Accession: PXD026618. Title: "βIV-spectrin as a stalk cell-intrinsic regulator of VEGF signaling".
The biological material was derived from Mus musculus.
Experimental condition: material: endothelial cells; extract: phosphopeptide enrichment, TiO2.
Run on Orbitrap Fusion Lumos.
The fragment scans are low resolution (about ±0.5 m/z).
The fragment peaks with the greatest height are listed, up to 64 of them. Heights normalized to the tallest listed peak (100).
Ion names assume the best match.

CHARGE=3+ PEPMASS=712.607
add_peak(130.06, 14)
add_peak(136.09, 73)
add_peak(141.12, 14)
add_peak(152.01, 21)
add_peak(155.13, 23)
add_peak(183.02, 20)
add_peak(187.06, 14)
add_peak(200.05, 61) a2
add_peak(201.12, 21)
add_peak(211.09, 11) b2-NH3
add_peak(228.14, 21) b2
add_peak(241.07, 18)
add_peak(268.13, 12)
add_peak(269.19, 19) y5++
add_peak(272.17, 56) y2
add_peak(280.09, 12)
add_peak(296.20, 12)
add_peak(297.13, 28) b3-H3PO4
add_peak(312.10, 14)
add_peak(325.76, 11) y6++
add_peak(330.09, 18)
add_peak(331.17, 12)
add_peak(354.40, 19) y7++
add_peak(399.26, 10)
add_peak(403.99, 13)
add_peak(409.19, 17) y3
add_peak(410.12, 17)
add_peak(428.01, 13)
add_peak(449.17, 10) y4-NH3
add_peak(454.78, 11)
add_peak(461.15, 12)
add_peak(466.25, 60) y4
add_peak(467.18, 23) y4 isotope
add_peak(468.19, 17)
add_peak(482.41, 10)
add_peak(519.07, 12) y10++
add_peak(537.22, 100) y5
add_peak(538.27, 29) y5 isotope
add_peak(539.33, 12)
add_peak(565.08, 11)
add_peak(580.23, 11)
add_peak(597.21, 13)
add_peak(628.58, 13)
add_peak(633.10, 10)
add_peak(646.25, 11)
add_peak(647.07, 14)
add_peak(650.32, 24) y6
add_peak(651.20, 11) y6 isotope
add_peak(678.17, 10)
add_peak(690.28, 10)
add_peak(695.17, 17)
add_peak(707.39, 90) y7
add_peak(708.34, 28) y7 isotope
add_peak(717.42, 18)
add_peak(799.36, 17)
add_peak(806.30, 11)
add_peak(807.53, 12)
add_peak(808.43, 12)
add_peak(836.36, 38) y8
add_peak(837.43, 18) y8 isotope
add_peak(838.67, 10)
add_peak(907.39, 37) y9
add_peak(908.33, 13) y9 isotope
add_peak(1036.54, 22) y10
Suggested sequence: NIS(+79.97)LS(+79.97)S(+79.97)EEEAEGLAGHPR 99%
Mods: phosphorylation on S3, phosphorylation on S5 and phosphorylation on S6; Intensity explained: 55%; Protein match: Rab-like protein 6 (Rabl6, Q5U3K5); Residues: 478-495; Species: Mus musculus; Measured neutral mass: 2134.799 Da; Order taken from the database: N1-I2, S3-E8, P17-R18